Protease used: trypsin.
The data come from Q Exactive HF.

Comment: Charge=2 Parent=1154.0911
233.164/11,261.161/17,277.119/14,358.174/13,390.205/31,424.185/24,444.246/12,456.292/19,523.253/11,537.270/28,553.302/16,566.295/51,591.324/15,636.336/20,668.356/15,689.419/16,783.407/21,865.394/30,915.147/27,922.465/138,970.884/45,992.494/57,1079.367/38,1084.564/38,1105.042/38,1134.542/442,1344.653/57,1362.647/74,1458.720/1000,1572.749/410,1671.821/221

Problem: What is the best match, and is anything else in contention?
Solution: LFEFVVNPNLPDQLDEVYR
Confidence: firm, 99%

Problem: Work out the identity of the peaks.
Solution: 233.164 [a2] | 261.161 [b2] | 277.119 [internal FE] | 390.205 [b3] | 424.185 [internal FEF] | 523.253 [internal FEFV] | 537.270 [b4] | 566.295 [y4] | 636.336 [b5] | 922.465 [y7] | 1134.542 [y9] | 1344.653 [y11-NH3] | 1458.720 [y12] | 1572.749 [y13] | 1671.821 [y14]

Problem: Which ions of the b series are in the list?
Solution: b2, b3, b4 and b5.